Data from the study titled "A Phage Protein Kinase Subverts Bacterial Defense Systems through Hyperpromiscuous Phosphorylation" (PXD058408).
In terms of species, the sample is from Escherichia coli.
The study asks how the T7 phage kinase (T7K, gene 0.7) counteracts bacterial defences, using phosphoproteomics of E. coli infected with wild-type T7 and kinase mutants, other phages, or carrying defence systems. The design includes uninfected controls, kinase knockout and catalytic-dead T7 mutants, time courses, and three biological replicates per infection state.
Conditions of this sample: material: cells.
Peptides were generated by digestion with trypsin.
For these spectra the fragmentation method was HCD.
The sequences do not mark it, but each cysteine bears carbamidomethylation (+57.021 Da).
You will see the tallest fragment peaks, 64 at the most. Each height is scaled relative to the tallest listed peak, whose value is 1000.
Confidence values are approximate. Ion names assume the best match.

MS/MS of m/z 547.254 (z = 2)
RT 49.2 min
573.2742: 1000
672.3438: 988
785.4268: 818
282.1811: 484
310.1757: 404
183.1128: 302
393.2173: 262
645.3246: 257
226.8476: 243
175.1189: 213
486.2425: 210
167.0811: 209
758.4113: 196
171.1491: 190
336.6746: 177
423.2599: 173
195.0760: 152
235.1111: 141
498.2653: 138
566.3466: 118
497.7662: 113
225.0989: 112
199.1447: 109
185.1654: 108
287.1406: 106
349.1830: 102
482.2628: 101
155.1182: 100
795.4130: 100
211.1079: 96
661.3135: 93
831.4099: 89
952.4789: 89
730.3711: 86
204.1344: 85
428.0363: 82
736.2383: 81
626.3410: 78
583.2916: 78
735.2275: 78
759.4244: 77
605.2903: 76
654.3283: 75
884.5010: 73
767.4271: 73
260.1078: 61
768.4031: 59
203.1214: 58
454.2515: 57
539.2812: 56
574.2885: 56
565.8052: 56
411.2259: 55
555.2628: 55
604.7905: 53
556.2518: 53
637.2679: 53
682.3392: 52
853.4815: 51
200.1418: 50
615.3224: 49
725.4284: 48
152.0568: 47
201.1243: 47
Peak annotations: y1 (175.1189); y4 (454.2515); y5 (583.2916); y7 (831.4099)
Hits:
1) DFTFEAAHR | 0.90
Theoretical neutral mass: 1092.4989 Da
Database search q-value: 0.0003
Stretches of unproven order: D1-F2, T3-F4, A6-H8